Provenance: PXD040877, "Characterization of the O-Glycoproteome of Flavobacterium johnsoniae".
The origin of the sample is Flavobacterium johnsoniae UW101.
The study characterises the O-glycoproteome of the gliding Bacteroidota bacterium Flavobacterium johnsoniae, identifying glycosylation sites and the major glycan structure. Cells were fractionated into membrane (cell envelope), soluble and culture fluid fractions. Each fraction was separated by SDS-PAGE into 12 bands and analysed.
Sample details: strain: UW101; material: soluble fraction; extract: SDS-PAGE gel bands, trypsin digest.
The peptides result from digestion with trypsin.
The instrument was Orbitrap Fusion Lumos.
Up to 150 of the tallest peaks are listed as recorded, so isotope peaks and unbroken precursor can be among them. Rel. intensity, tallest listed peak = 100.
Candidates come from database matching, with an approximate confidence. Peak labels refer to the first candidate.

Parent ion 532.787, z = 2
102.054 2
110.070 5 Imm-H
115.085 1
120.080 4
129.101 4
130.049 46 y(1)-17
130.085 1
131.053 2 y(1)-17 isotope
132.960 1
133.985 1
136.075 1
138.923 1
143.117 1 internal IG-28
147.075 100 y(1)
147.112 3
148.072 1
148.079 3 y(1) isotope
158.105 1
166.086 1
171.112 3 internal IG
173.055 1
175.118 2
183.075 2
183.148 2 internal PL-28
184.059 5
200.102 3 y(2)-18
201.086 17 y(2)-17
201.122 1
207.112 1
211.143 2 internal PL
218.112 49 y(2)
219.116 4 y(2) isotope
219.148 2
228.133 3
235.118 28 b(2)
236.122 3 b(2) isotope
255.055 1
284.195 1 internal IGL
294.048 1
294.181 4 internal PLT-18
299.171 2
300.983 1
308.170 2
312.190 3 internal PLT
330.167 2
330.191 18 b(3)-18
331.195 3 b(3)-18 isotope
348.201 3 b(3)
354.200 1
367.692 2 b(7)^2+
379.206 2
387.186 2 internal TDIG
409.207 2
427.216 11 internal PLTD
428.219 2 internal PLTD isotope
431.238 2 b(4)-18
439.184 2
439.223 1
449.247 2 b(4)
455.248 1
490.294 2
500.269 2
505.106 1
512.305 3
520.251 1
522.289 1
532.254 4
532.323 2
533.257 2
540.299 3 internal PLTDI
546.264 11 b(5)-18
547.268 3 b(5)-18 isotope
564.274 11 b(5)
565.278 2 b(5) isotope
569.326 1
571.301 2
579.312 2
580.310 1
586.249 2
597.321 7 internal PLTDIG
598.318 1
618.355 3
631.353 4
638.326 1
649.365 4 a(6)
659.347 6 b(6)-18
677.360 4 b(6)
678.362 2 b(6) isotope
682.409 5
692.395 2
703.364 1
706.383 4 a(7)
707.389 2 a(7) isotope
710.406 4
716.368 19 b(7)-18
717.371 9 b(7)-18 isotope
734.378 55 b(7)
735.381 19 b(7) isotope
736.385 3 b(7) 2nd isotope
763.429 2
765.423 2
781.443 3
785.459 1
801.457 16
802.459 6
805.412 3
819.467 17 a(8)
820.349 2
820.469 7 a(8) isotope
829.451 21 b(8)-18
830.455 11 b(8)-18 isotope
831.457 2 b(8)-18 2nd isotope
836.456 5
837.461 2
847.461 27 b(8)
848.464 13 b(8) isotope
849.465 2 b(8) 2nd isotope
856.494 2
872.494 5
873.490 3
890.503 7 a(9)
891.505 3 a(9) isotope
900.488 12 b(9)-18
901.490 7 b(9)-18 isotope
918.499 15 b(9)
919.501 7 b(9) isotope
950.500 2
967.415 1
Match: HPLTDIGLAQ [confident]
Modifications: none
Chemical formula: C47H77N13O15
Monoisotopic mass: 1063.5662 Da
Share of listed intensity explained: 80%
Cleavages seen: 8 of 9
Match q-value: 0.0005
Cleavage: one end was not made by the enzyme
Stretches of unproven order: H1-P2